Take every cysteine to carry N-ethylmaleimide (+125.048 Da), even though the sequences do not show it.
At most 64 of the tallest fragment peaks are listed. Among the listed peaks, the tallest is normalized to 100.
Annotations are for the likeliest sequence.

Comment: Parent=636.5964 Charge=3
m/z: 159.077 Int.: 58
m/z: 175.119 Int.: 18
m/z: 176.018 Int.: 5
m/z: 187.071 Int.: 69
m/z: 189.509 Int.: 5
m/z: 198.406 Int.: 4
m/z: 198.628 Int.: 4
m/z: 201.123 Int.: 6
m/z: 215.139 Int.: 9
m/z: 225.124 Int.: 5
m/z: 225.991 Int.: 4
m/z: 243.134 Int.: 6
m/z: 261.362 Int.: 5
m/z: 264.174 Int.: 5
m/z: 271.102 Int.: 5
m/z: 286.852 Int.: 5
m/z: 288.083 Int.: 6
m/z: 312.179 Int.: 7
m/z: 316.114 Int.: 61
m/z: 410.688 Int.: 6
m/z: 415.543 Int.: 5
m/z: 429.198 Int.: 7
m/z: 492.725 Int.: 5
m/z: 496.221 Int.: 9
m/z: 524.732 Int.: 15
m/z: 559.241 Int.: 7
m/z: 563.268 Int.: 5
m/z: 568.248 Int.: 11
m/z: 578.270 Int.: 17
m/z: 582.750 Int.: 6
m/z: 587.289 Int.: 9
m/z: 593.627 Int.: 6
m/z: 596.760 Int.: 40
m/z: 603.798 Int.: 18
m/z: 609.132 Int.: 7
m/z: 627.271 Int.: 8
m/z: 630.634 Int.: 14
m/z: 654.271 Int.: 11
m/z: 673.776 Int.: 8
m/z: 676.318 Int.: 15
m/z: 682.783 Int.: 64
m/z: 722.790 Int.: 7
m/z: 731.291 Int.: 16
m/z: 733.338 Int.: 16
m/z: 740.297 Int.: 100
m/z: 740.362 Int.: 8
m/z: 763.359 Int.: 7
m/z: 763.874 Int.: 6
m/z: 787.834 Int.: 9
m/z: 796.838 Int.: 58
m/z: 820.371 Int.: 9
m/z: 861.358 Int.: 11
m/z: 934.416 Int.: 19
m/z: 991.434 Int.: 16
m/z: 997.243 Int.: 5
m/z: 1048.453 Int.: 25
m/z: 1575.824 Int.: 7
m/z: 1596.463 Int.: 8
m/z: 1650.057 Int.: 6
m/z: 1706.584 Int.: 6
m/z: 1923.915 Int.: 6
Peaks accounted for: {"a2": 159.08, "y1": 175.12, "b2": 187.07, "EL-28 internal": 215.14, "EL-18 internal": 225.12, "EL internal": 243.13, "DGD internal": 288.08, "y2": 312.18, "b3": 316.11, "y8(2+)": 410.69, "b4": 429.20, "y11(2+)": 496.22, "y12(2+)": 524.73, "y13-18(2+)": 559.24, "y13(2+)": 568.25, "y14(2+)": 596.76, "y15(2+)": 654.27, "y16-18(2+)": 673.78, "y6": 676.32, "y16(2+)": 682.78, "y17-18(2+)": 731.29, "y7": 733.34, "y17(2+)": 740.30, "y18-18(2+)": 787.83, "y18(2+)": 796.84, "y8": 820.37, "y19(2+)": 861.36, "y10": 934.42, "y11": 991.43, "y12": 1048.45}
Candidates:
1. DAELDGDGSGGGGSGGGSYHR [very high, 99%]
Modifications: none; Precursor error: -0.2 ppm; Bonds covered: 15 of 20; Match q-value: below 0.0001; Protein: 7SK snRNA methylphosphate capping enzyme bin3 (bin3, Q7K480); Taxon: Drosophila melanogaster; Observed mass: 1906.767 Da; Order not shown by the fragments: D1-A2, G16-Y19

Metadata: This one is from Drosophila melanogaster. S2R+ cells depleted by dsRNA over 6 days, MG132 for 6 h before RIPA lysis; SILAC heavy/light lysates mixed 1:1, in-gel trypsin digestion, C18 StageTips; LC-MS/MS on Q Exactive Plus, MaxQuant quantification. Proteins were digested with trypsin. The measurements used Q Exactive Plus as the mass spectrometer and HCD for fragmentation.